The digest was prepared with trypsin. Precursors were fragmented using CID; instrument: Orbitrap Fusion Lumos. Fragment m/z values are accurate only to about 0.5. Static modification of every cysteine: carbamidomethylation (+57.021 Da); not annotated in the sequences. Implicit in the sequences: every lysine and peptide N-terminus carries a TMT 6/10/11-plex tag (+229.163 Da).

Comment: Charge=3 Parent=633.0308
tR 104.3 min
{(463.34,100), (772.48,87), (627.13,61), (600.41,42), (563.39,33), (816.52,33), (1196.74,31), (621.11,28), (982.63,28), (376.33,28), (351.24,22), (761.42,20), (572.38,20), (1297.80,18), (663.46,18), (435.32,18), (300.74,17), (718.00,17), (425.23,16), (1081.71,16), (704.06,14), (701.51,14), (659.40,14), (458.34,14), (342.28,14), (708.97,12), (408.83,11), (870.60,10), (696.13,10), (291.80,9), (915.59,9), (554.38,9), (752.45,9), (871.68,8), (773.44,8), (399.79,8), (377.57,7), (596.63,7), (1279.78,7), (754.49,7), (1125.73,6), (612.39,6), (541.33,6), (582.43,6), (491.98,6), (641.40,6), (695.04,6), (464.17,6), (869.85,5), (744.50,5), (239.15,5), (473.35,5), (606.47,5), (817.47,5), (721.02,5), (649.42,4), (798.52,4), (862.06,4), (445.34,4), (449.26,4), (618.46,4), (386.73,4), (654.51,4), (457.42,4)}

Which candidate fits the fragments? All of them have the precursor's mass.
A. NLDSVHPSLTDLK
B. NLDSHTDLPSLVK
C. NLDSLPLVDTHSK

Answer: C

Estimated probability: 99%
Matched peaks:
ion	m/z
y3^2	300.74
y4^2	351.24
y1	376.33
y5^2	408.83
b6^2	435.32
y2-H2O	445.34
y6-H2O^2	449.26
b2	457.42
y6^2	458.34
y2	463.34
y2 13C	464.17
b7^2	491.98
b8^2	541.33
b3-H2O or y8-H2O^2	554.38
y8^2	563.39
b3	572.38
y3-H2O	582.43
y3	600.41
p-H2O^3	627.13
b4-H2O	641.40
b10^2	649.42
y10-H2O^2	654.51
b4	659.40
y10^2	663.46
y4	701.51
b11-H2O^2	708.97
b11^2	718.00
y11^2	721.02
a5	744.50
b12-H2O^2	752.45
b5-H2O	754.49
b12^2	761.42
b5	772.48
b5 13C	773.44
y5-H2O	798.52
y5	816.52
y5 13C	817.47
y6	915.59
b7	982.63
b8	1081.71
y8	1125.73
b9	1196.74
b10-H2O	1279.78
b10	1297.80